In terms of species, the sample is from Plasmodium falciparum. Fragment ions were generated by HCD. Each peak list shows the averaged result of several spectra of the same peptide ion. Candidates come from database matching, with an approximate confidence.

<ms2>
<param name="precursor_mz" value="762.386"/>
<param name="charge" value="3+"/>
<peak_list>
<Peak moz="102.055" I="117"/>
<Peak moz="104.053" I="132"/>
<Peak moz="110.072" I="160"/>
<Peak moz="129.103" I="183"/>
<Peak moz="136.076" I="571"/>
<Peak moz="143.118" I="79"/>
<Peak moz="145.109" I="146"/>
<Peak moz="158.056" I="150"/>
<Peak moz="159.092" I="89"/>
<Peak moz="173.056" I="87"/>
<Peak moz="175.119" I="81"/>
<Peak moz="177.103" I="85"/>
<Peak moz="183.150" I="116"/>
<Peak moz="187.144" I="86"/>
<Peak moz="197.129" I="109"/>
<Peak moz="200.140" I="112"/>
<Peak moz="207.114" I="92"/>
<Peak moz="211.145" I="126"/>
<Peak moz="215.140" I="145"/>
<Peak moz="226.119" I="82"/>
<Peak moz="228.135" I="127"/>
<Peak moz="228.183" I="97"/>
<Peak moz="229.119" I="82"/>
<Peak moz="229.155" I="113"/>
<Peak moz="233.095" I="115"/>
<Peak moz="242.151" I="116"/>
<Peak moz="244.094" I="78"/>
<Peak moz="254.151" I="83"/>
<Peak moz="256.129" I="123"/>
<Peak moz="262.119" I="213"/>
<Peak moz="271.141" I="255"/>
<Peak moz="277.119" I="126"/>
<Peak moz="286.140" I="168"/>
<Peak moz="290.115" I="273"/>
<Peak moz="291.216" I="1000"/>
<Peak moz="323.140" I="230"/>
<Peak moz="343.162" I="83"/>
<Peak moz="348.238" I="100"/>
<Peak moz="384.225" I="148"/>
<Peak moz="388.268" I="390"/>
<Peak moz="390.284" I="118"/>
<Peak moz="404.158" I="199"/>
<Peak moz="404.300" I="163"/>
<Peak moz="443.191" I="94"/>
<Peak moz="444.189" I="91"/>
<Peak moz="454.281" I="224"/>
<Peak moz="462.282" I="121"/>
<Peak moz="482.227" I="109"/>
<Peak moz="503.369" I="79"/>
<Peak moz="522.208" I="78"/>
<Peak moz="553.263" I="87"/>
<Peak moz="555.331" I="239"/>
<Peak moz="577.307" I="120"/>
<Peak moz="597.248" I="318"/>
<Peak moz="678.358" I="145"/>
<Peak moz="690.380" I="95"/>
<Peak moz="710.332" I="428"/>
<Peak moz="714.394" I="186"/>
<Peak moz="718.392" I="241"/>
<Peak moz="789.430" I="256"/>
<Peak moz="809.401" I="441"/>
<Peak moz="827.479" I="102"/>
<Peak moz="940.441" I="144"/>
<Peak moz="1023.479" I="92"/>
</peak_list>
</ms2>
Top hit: [iTRAQ4plex]-C[Carbamidomethyl]EYIVMTLDNLAYTYK[iTRAQ4plex] (99%)
PTMs: an iTRAQ 4-plex tag on the N-terminus, carbamidomethylation on C1 and an iTRAQ 4-plex tag on K16
Order not shown by the fragments: C1-Y3, T7-L11
Assigned peaks: 291.216 y1, 454.281 y2, 555.331 y3, 718.392 y4, 789.430 y5, 597.248 b3, 710.332 b4, 809.401 b5, 940.441 b6, 1023.479 b7-H2O, 343.162 internal LDN, 102.055 immonium E, 104.053 immonium M, 136.076 immonium Y, 145.109 tag ion